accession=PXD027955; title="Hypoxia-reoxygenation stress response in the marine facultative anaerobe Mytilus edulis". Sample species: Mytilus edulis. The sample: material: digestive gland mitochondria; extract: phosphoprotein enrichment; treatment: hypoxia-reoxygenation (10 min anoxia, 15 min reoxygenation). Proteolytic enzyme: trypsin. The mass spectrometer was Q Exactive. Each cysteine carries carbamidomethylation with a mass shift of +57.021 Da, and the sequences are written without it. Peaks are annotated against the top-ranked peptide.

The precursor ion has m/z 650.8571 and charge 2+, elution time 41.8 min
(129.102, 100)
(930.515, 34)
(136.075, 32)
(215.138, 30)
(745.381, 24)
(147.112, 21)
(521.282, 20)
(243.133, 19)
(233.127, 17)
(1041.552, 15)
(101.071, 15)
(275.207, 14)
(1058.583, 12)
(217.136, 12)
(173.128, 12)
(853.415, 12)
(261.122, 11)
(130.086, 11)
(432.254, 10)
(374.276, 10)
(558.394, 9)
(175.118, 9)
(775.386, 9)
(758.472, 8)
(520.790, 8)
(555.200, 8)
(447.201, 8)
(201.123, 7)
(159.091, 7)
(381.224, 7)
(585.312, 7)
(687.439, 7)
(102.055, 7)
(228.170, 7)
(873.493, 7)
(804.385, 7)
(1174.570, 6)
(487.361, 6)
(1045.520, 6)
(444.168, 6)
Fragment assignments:
m/z 147.112: y1+ +K
m/z 275.207: y2+ +K
m/z 374.276: y3+ +V
m/z 487.361: y4+ +I
m/z 558.394: y5+ +A
m/z 687.439: y6+ +E
m/z 758.472: y7+ +A
m/z 873.493: y8+ +D
m/z 930.515: y9+ +G
m/z 1058.583: y10+ +Q
m/z 243.133: b2+ +IE
m/z 129.102: y1-H2O+
m/z 130.086: y1-NH3+
m/z 1041.552: y10-NH3+
m/z 520.790: y10-H2O++
m/z 521.282: y10-NH3++
m/z 585.312: y11-H2O++
m/z 215.138: a2+
m/z 228.170: internal VK
m/z 101.071: imm(Q)
m/z 102.055: imm(E)
Sequence: IEQGDAEAIVKK
Estimated confidence: secure
Formula: C56H97N15O20 | Monoisotopic mass: 1299.7034 Da | Mass error: -2.9 ppm | Share of listed intensity explained: 63% | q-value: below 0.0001 | Precursor neutral mass: 1299.700 Da